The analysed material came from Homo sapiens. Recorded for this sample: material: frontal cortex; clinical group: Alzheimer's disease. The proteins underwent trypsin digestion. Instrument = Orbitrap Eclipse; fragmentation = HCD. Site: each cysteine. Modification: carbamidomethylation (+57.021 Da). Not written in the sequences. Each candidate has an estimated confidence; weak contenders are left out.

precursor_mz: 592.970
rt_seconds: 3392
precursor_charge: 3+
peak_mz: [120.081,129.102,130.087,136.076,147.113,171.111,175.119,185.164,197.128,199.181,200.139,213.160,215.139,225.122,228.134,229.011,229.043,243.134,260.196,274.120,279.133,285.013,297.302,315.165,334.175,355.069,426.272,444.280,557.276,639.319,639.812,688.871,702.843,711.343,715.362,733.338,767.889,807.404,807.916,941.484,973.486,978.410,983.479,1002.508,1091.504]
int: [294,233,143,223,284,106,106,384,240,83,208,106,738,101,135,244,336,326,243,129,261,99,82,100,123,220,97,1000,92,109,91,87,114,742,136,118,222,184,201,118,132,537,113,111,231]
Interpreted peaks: 147.113 y1, 260.196 y2, 444.280 y4, 1002.508 y9, 639.319 y11(2+), 711.343 y13(2+), 767.889 y14(2+), 243.134 b2, 129.102 y1-H2O, 130.087 y1-NH3, 426.272 y4-H2O, 557.276 y10-NH3(2+), 225.122 b2-H2O, 215.139 a2, 171.111 int. IG, 315.165 int. EKG, 120.081 Imm-F
Possible identities:
#1 ELIGSFQEEKGDPSIK, 0.90
Modified residues: none | Formula: C78H125N19O28 | Calculated mass: 1775.8941 Da | Explained intensity: 50% | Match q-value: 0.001 | Species: Homo sapiens | Precursor neutral mass: 1775.888 Da | Order not fixed by the main ion series: E1-L2, G4-S5, F6-Q7, E8-D12, P13-S14